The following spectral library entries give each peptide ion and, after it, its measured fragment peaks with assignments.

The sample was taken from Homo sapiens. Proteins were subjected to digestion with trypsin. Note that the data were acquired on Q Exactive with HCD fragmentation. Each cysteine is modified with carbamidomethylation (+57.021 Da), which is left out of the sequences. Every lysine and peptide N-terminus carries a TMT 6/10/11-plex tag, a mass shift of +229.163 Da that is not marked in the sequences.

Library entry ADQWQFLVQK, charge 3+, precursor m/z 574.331
120.081   50 "immonium F"
132.081   5
136.076   22
159.092   66 "immonium W"
175.119   5
185.165   4
187.087   7
188.160   4
230.170   55 "cleaved tag"
233.165   8 "FL-CO internal"
237.168   6
243.666   4
244.157   5 "y2-NH3^2"
248.181   14
261.160   5 "FL internal"
298.119   9
301.208   6 "b1"
315.146   4 "QW internal"
334.174   4
343.179   18
343.254   6
348.171   6
351.692   10
357.177   7
365.239   4
365.690   11
376.276   68 "y1"
416.235   51 "b2"
433.261   10
445.260   7
457.298   4
473.329   41
486.325   8 "y2-H2O"
487.308   20 "y2-NH3"
503.255   5
504.335   67 "y2"
513.322   4
516.298   14 "a3"
530.351   5
544.294   100 "b3"
558.347   11
577.356   9
603.403   51 "y3"
684.451   4
687.388   13
702.378   16 "y9-NH3^2"
712.424   4
716.488   16 "y4"
723.424   4
729.372   13
730.374   35 "b4"
740.419   14
747.398   6
756.411   14
774.420   25
830.437   11 "a5"
858.432   50 "b5"
863.559   9 "y5"
887.508   6
900.057   5
903.486   6
977.511   6 "a6"
1005.502   15 "b6"
1069.610   5
Confidence: very high

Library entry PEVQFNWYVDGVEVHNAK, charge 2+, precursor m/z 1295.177
138.055   11
159.092   5 "immonium W"
168.066   5
173.150   3
176.160   9
188.160   8
204.087   6
230.170   81 "cleaved tag"
252.109   5 "HN internal"
272.125   3 "VDG internal"
351.178   3 "VHN internal"
376.276   29 "y1"
428.271   27 "a2"
447.313   32 "y2"
455.262   2
456.266   100 "b2"
527.303   5
527.339   23 "a3"
544.332   5 "y3-NH3"
555.334   57 "b3"
561.356   51 "y3"
565.795   6
566.298   8
572.361   7
655.399   13 "a4"
681.389   6 "y4-NH3"
683.393   74 "b4"
698.416   61 "y4"
797.483   27 "y5"
802.467   12 "a5"
830.461   27 "b5"
908.515   3 "y6-H2O"
916.513   8 "a6"
926.524   16 "y6"
944.504   55 "b6"
1065.594   5 "y8-NH3"
1082.615   46 "y8"
1102.595   18 "a7"
1113.554   2 "b7-NH3"
1130.581   34 "b7"
1179.639   3 "y9-H2O"
1197.643   16 "y9"
1266.650   4
1276.629   3 "b8-NH3"
1277.629   3 "b8-NH3 M+1"
1286.666   6 "p-NH3^2"
1392.717   11 "b9"
1459.769   10 "y11"
1460.802   9
1507.740   28 "b10"
1564.765   8 "b11"
1645.847   7 "y12"
1663.831   6 "b12"
1664.839   8 "b12 M+1"
1759.896   3 "y13"
1760.894   5 "y13 M+1"
1792.874   7 "b13"
1874.916   3 "b14-NH3"
1892.958   3
1907.963   5
2144.031   4
2415.176   3
2417.195   5
2432.204   8
Confidence: very high